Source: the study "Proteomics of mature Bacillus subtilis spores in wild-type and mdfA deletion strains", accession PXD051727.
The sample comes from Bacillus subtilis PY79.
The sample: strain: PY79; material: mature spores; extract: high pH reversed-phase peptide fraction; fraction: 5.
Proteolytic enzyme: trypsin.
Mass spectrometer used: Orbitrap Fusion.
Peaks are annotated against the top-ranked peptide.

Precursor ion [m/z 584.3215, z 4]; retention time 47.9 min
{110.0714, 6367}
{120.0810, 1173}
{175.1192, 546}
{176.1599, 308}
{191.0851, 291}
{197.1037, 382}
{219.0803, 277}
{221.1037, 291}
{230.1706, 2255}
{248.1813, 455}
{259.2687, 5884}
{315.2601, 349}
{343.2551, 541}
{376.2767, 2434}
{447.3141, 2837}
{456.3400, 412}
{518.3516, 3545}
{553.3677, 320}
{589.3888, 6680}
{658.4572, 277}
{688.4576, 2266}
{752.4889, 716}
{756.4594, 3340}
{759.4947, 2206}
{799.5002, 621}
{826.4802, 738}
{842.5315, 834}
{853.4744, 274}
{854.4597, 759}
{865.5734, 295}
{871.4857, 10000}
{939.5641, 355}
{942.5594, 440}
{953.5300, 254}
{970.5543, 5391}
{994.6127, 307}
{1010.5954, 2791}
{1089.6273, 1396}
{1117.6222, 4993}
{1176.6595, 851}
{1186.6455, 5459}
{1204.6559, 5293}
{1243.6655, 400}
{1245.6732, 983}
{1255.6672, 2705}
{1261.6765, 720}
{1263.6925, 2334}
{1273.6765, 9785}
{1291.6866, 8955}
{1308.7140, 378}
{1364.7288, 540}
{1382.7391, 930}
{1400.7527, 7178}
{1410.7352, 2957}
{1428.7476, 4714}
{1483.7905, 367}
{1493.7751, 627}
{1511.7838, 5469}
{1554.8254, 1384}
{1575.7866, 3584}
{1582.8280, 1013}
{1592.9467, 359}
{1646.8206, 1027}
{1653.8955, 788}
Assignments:
110.0714,imm(H)
120.0810,imm(F)
191.0851,internal M(+15.99)A-CO
219.0803,internal M(+15.99)A
230.1706,intact tag
376.2767,y(1)
447.3141,y(2)
518.3516,y(3)
553.3677,b(3)-NH3
589.3888,y(4)
688.4576,y(5)
756.4594,b(5)
759.4947,y(6)
842.5315,y(7)-CH4SO
853.4744,b(6)-H2O
854.4597,b(6)-NH3
871.4857,b(6)
942.5594,a(7)
953.5300,b(7)-NH3
970.5543,b(7)
1089.6273,a(8)
1117.6222,b(8)
1176.6595,a(9)
1186.6455,b(9)-H2O
1204.6559,b(9)
1263.6925,a(10)
1273.6765,b(10)-H2O
1291.6866,b(10)
1364.7288,y(11)
1400.7527,a(11)
1410.7352,b(11)-H2O
1428.7476,b(11)
1511.7838,b(12)-CH4SO
1575.7866,b(12)
1582.8280,b(13)-CH4SO
1646.8206,b(13)
Interpretation: (+229.16)-RIAADDVFSSHM(+15.99)AVAAAK(+229.16)
Confidence: 0.99
Mods: a TMT 6/10/11-plex tag on the N-terminus, oxidation on M12 and a TMT 6/10/11-plex tag on K18 | Monoisotopic mass: 2333.2567 Da | Organism: Bacillus subtilis | Residues the ladder does not order: R1-D5
Likely interfering peptide: (+229.16)-LIQPAIER [z=2] - y(1) 175.1192, b(2) 456.3400, b(5) 752.4889, y(7) 826.4802, b(6) 865.5734, b(7) 994.6127